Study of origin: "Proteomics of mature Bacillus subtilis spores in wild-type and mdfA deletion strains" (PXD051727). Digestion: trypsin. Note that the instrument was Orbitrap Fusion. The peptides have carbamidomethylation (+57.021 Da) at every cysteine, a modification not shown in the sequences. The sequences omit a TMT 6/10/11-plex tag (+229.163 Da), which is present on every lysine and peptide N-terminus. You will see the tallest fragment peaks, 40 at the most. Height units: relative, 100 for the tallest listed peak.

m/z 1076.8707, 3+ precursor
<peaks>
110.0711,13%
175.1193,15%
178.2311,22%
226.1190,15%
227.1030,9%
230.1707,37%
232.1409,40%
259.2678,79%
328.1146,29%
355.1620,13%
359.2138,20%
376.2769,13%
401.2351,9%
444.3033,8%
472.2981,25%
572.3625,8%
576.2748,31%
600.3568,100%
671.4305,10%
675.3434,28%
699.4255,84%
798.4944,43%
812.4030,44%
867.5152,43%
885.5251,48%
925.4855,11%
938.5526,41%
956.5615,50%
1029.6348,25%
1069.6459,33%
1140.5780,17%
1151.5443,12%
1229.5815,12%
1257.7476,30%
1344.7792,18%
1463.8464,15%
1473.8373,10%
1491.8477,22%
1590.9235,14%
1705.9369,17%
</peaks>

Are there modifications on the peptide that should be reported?
None.

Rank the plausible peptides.
EIQVVSAIPDDFTDNSQGSAIHVTQDGR
Confidence: 99%
Other contenders: none close

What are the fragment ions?
175.12 -> y1, 232.14 -> y2, 576.27 -> y5, 675.34 -> y6, 812.40 -> y7, 925.49 -> y8, 1140.58 -> y11, 359.21 -> b1, 472.30 -> b2, 600.36 -> b3, 699.43 -> b4, 798.49 -> b5, 885.53 -> b6, 956.56 -> b7, 1069.65 -> b8, 867.52 -> b6-18, 938.55 -> b7-18, 444.30 -> a2, 572.36 -> a3, 671.43 -> a4, 328.11 -> internal-PDD, 110.07 -> H immonium, 230.17 -> cleaved tag

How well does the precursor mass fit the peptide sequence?
The error is +0.2 ppm, given a calculated m/z of 1076.8705.

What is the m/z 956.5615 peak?
Peak at m/z 956.5615, assigned b7: the first 7 residues (EIQVVSA), charge 1+.

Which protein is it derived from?
6-phosphogluconolactonase (pgl, O34499), residues 230 to 257.